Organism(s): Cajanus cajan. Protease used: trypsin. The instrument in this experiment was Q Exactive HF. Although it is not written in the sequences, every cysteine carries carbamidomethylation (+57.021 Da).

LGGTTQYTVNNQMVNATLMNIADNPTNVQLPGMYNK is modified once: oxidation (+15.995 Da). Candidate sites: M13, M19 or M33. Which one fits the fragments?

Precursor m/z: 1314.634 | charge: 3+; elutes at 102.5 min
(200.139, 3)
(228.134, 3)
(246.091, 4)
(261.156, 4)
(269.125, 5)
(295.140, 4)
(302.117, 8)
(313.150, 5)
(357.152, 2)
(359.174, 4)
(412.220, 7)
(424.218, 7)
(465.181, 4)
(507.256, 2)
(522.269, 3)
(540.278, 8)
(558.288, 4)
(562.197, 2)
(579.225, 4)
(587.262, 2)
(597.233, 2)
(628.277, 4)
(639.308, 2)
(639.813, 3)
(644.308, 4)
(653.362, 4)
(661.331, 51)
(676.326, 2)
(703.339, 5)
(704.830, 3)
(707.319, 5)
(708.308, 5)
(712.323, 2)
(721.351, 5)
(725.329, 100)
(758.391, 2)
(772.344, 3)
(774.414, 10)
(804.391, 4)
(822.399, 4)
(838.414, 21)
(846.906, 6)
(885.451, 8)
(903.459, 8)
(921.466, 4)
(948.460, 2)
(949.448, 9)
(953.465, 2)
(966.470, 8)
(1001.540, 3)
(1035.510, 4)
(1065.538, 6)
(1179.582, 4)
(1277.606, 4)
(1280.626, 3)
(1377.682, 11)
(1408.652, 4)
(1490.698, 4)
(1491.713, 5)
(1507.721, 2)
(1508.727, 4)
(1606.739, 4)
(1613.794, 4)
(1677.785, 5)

With the modification at M33, the peptide reads LGGTTQYTVNNQMVNATLMNIADNPTNVQLPGM(ox)YNK. Placement on M33 fits y6 at 725.329, y7 at 838.414 and y12 at 1377.682; placement on M19 does not. M33 fits y6 at 725.329, y7 at 838.414 and y12 at 1377.682; the alternative, M13, fails to.

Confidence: 0.99
Marked peaks: 725.329 y6 | 661.331 y6-64 | 838.414 y7 | 1377.682 y12 | 774.414 y7-64 | 949.448 y8-17 | 903.459 b9-18 | 302.117 int. PGM(ox) | 966.470 y8 | 540.278 b6-18 | 412.220 b5-18 | 424.218 y3 | 1065.538 y9 | 721.351 b7 | 708.308 y6-17 | 1677.785 y15 | 1491.713 y13 | 313.150 int. NPT | 703.339 b7-18 | 261.156 y2 | 653.362 int. PTNVQL | 1613.794 y15-64 | 921.466 b9 | 628.277 y5 | 804.391 b8-18 | 1277.606 b12 | 1179.582 y10 | 822.399 b8 | 359.174 int. QMV | 558.288 b6 | 1490.698 b14-17 | 1408.652 b13 | 579.225 int. PGM(ox)YN | 1035.510 b10 | 246.091 int. MN | 295.140 int. NPT-18 | 1606.739 y14 | 465.181 int. PGM(ox)Y | 1280.626 y11 | 228.134 b3 | 1001.540 y9-64 | 200.139 a3 | 1507.721 b14 | 507.256 y4-64 | 357.152 int. NNQ